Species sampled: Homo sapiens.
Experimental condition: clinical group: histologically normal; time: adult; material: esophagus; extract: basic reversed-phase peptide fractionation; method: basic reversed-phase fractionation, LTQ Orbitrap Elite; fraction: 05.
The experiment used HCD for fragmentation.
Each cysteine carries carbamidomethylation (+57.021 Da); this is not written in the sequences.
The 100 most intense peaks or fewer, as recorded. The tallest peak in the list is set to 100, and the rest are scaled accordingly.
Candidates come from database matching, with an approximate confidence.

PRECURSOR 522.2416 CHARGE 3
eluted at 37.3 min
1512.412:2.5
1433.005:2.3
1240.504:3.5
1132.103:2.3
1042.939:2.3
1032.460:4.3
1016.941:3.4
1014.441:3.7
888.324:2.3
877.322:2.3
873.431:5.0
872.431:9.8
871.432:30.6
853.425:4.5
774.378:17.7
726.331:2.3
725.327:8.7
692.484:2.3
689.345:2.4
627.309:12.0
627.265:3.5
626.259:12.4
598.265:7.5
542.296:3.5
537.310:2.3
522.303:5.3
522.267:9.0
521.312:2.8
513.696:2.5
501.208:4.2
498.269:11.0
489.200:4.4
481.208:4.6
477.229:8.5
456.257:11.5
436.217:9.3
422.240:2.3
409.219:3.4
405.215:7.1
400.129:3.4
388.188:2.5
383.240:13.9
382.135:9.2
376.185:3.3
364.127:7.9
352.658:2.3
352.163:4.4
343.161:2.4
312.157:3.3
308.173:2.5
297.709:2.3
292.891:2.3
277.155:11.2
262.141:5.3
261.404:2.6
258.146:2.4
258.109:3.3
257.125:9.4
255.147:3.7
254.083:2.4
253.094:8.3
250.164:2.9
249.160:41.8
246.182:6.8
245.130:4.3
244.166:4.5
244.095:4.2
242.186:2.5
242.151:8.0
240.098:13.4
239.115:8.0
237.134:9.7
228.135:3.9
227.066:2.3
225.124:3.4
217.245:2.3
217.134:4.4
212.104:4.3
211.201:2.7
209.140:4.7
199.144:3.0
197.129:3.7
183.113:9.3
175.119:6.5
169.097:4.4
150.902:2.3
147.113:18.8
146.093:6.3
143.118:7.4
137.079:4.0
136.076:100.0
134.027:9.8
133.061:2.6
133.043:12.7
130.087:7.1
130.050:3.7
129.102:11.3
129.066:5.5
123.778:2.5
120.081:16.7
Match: YLQQ[Deamidated]CPFEDHVK 85%; or YLQ[Deamidated]QCPFEDHVK 5%
PTMs: deamidation on Q4
Elemental formula: C70H101N17O22S
Calculated mass: 1563.7028 Da
Precursor error: +0.1 ppm
Cleavages seen: 9 of 11
From protein: Albumin (ALB, P02768)
Location: 54-65
Order not shown by the fragments: Y1-L2, Q4-C5
Assignments (best match): 136.08 imm. Y, 249.16 a2, 871.43 y7, 147.11 y1, 774.38 y6, 120.08 imm. F, 383.24 y3, 133.04 imm. C(cam), 626.26 int(PFEDH), 627.31 y5, 129.10 y1-18, 277.16 b2, 498.27 y4, 872.43 y7+i, 237.13 int(HV), 436.22 y7^2, 382.14 int(EDH), 725.33 int(PFEDHV), 253.09 int(DH), 242.15 int(LQ), 364.13 int(EDH-18), 130.09 y1-17, 405.22 b3, 246.18 y2, 873.43 y7+2i, 209.14 int(HV-28), 481.21 int(EDHV), 853.43 y7-18, 489.20 int(PFED), 217.13 int(PF-28), 352.16 int(DHV), 245.13 int(PF), 137.08 imm. Y+i, 1014.44 y8-17, 627.27 int(PFEDH)+i, 258.11 int(QQ[Deamidated]), 250.16 a2+i, 388.19 b3-17, 726.33 int(PFEDHV)+i